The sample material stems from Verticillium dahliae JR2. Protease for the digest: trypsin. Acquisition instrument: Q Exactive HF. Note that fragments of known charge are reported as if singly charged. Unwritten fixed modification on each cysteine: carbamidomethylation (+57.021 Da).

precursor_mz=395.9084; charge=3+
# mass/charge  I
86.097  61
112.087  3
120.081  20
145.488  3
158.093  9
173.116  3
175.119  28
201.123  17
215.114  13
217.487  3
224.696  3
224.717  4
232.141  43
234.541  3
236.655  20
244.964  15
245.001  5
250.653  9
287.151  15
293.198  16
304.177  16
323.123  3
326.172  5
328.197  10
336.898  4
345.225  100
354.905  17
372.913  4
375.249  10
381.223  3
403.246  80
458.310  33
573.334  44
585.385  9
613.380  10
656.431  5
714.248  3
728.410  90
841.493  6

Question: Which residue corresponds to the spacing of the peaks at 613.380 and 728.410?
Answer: The separation is 115.030, consistent with aspartate (D) at residue mass 115.027.

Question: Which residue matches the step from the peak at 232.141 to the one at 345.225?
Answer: A residue mass of 113.084, that of leucine or isoleucine (L/I), matches the observed gap of 113.084.

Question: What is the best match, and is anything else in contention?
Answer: FRVPLDILGR (confidence 0.99)

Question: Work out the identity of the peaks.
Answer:
345.225  y3
728.410  b6
403.246  b3
86.097  L/I immonium
573.334  y5
232.141  y2
458.310  y4
175.119  y1
120.081  F immonium
304.177  b2
287.151  b2-NH3
215.114  y2-NH3
375.249  a3
328.197  y3-NH3
613.380  b5
250.653  b4++
585.385  a5
158.093  y1-NH3
841.493  b7
326.172  int(PLD)
112.087  R-NH3 immonium
173.116  y3++

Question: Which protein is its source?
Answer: AB hydrolase-1 domain-containing protein (VDGE_08292, A0A444RNG2), residues 552 to 561 (not unique: other genes encoding it, 1).